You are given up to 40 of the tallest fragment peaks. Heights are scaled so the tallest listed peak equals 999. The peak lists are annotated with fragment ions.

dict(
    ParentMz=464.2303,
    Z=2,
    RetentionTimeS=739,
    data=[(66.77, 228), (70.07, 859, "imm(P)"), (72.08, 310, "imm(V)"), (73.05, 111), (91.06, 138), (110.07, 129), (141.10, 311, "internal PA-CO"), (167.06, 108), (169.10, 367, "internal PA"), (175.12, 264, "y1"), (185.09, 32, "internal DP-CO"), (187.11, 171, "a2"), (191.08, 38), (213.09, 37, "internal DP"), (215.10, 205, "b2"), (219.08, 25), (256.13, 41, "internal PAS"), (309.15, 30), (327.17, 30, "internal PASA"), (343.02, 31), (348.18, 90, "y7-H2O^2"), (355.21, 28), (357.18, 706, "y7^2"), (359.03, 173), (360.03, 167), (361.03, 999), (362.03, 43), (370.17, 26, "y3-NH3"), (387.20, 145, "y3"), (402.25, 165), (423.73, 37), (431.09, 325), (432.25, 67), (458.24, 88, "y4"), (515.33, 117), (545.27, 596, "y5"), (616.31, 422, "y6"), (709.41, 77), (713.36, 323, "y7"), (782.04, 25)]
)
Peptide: VDPASAPDR
How sure: almost certain, 99%
Other candidates: nothing close
PTMs: none
Theoretical neutral mass: 926.4458 Da
Intensity explained: 62%
Bond coverage: 6 of 8
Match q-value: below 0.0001
Protein's organism: Paracoccus denitrificans
Observed mass: 926.446 Da

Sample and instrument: Material from Paracoccus denitrificans PD1222 was analysed. Recorded for this sample: strain: PD1222; material: cells; time: mid-exponential phase; extract: SDS lysate, tryptic peptides (SP3). enzyme=trypsin. For these measurements the instrument was Q Exactive.